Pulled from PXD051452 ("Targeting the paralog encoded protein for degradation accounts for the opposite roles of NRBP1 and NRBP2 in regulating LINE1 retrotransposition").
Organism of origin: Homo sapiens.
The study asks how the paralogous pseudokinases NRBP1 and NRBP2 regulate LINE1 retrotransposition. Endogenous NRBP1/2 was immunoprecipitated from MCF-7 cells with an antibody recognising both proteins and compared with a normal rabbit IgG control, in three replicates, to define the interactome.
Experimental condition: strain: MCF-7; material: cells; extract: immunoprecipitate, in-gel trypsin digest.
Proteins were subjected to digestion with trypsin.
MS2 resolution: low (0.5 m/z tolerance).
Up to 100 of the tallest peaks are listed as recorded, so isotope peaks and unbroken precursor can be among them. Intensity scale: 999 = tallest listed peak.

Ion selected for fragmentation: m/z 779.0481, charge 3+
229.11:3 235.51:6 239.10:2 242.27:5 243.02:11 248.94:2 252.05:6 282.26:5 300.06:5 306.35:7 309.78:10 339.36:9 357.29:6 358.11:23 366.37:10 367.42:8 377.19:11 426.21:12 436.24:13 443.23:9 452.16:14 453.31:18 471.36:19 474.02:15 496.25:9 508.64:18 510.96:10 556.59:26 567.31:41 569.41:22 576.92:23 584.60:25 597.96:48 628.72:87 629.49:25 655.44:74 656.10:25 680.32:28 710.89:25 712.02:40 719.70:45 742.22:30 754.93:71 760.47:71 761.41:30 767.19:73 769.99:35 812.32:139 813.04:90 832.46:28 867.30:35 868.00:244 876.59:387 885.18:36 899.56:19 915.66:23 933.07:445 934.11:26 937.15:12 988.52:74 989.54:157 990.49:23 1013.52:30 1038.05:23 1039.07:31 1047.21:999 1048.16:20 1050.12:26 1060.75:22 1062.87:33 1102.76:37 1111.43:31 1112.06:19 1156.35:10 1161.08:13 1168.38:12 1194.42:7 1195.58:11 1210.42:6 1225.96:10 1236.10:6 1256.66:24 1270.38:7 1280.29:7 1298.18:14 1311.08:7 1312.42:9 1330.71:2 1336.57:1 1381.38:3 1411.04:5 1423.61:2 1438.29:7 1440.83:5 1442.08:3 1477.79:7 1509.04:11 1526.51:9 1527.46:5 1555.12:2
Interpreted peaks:
m/z 567.31: y4
m/z 680.32: y5 +L
m/z 597.96: y9(2+)
m/z 655.44: y10(2+) +D
m/z 719.70: y11(2+) +Q
m/z 754.93: y12(2+) +A
m/z 812.32: y13(2+) +D
m/z 876.59: y14(2+) +Q
m/z 933.07: y15(2+) +L
m/z 989.54: y16(2+) +L
m/z 1047.21: y17(2+) +D
m/z 1111.43: y18(2+) +E
m/z 358.11: b3 +LED
m/z 885.18: b15(2+)
m/z 1013.52: b17(2+) +NE(+14.02)
m/z 1038.05: y17-18(2+)
Leading candidate: LEDLLQDAQDEKEQLNE(+14.02)YK
Confidence: probable
Modified residues: methylation on E17 | Monoisotopic mass: 2334.1227 Da | Intensity explained: 60% | Organism: Homo sapiens